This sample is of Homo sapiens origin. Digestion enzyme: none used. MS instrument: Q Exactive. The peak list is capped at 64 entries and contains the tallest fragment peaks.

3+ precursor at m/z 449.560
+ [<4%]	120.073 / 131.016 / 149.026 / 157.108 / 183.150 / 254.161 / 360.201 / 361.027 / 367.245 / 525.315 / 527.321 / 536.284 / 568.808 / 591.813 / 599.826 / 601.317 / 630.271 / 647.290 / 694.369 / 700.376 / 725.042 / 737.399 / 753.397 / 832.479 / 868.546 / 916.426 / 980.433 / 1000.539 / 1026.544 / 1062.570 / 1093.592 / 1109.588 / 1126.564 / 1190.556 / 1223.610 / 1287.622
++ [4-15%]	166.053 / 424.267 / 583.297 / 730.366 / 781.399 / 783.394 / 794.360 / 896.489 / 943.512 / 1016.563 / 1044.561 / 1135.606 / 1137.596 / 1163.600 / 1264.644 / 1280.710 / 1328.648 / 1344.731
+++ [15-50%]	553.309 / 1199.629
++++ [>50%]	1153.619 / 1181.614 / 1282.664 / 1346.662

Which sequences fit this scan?
RPIGEFSRTHM(ox)
Confidence in the match: 0.99

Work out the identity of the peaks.
166.053 -> y1 | 254.161 -> b2 | 367.245 -> b3 | 424.267 -> b4 | 525.315 -> a5 | 536.284 -> b5-NH3 | 553.309 -> b5 | 583.297 -> y5-CH4SO | 630.271 -> y5-NH3 | 647.290 -> y5 | 700.376 -> b6 | 730.366 -> y6-CH4SO | 794.360 -> y6 | 916.426 -> y8-CH4SO | 943.512 -> b8 | 980.433 -> y8 | 1016.563 -> a9 | 1026.544 -> b9-H2O | 1044.561 -> b9 | 1126.564 -> y10-CH4SO | 1153.619 -> a10 | 1163.600 -> b10-H2O | 1181.614 -> b10 | 1190.556 -> y10 | 1346.662 -> p